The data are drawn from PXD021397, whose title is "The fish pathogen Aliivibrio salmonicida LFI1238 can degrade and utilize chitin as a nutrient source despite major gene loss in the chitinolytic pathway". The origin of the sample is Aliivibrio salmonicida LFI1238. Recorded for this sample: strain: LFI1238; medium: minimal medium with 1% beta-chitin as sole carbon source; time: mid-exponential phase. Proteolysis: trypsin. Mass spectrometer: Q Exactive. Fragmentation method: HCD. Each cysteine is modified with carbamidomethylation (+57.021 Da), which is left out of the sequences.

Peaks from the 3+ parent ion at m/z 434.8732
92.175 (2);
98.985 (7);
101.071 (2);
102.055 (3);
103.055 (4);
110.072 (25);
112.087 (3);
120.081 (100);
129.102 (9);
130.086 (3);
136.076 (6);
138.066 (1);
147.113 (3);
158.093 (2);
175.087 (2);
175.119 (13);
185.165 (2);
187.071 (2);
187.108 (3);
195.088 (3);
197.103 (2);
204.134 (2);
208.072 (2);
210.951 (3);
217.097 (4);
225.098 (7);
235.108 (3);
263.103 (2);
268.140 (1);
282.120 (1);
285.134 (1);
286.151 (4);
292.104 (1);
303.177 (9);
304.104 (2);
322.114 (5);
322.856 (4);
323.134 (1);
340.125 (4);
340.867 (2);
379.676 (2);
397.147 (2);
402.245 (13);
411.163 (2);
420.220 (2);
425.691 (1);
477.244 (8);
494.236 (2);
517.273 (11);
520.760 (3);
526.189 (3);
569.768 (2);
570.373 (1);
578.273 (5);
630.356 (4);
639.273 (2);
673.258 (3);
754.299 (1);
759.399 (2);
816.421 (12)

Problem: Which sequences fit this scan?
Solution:
  FDSHGELDVQR (99%)

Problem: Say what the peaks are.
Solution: {"175.119": "y1", "303.177": "y2", "402.245": "y3", "517.273": "y4", "630.356": "y5", "759.399": "y6", "816.421": "y7", "477.244": "y8++", "520.760": "y9++", "578.273": "y10++", "263.103": "b2", "673.258": "b6", "158.093": "y1-NH3", "286.151": "y2-NH3", "235.108": "a2", "187.071": "int GE", "195.088": "int HG", "197.103": "int SH-CO", "225.098": "int SH", "282.120": "int SHG", "322.114": "int DSH-H2O", "340.125": "int DSH", "397.147": "int DSHG", "411.163": "int SHGE", "101.071": "Q immonium", "102.055": "E immonium", "110.072": "H immonium", "112.087": "R-NH3 immonium", "120.081": "F immonium"}